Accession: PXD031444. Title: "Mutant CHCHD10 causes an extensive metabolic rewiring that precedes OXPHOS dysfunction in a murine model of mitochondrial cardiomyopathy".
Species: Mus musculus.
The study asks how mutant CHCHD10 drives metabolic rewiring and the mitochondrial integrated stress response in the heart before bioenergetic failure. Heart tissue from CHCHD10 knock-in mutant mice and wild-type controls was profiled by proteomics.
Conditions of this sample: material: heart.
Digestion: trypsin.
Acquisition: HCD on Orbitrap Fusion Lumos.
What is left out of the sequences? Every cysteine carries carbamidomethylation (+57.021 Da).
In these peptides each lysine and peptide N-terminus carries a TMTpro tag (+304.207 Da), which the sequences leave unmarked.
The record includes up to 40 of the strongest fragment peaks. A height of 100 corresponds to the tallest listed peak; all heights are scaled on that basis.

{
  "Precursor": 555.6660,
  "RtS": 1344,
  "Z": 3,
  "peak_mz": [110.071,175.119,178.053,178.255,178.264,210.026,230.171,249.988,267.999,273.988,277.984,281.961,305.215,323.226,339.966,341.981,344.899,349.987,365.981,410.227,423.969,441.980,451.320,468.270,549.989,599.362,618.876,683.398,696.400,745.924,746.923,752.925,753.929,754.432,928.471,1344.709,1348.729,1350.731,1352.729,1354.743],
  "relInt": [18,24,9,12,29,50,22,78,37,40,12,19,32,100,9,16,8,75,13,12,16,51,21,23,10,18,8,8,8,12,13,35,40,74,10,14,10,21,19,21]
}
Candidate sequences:
1. KLMSEHGVR (0.90)
Modifications: only the fixed ones
Chemical formula: C60[13C]14H127N17[15N]4O19S
Theoretical neutral mass: 1663.9689 Da
Explained intensity: 15%
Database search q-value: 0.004
Protein: Succinate--CoA ligase [GDP-forming] subunit beta, mitochondrial (Suclg2, Q9Z2I8)
Species: Mus musculus
Neutral mass: 1663.976 Da
What each peak is:
m/z 110.071: Imm-H
m/z 175.119: y1
m/z 305.215: tag ion
m/z 468.270: y4
m/z 549.989: prec-NH3+++
m/z 599.362: b5++
m/z 696.400: b7++
m/z 745.924: b8++
m/z 928.471: y8